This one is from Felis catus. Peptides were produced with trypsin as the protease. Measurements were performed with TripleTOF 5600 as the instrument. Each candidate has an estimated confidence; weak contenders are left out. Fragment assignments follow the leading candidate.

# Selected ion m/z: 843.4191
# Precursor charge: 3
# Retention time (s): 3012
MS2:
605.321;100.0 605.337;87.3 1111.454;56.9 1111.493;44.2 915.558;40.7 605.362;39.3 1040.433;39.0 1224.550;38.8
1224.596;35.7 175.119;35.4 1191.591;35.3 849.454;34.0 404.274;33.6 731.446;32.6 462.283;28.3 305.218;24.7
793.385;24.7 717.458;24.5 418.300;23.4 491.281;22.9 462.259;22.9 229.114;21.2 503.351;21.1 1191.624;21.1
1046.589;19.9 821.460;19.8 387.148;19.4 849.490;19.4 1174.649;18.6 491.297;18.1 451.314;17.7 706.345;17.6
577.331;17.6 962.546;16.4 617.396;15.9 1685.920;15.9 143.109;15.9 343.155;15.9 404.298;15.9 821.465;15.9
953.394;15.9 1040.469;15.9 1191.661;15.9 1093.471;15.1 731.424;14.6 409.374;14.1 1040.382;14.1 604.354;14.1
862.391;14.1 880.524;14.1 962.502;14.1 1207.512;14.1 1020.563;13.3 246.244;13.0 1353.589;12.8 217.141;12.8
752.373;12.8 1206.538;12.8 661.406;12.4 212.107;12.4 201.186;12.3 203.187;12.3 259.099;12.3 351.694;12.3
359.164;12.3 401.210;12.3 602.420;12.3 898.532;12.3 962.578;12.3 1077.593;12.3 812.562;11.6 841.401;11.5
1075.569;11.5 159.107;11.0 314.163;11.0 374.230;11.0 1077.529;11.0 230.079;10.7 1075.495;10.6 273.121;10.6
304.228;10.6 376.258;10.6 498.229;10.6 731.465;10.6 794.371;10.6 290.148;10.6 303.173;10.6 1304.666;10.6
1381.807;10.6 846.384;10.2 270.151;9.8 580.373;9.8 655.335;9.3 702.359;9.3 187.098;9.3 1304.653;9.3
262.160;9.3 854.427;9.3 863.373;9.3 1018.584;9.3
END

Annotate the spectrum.
175.12 y1 +R; 462.26 y4 +TSV; 706.35 y6 +ED; 953.39 y8 +C(cam)S; 1040.43 y9 +S; 1111.45 y10 +A; 1224.55 y11 +I; 491.30 b1 +(itraq8)-W; 605.34 b2 +N; 849.45 b4 +PF; 962.55 b5 +I; 1191.62 b7 +DN; 1093.47 y10-H2O; 1206.54 y11-H2O; 1207.51 y11-NH3; 577.33 a2; 821.46 a4

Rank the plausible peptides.
(itraq8)-WNPFIDNIIASC(cam)SEDTSVR
How sure: high

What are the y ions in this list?
y1, y4, y6, y8, y9, y10 and y11.

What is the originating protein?
Coronin (CORO2B, A0ABI7Z424), residues 124 to 142.

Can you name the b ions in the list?
b1, b2, b4, b5 and b7.

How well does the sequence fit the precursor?
The computed m/z is 843.4179; the error is therefore +1.4 ppm.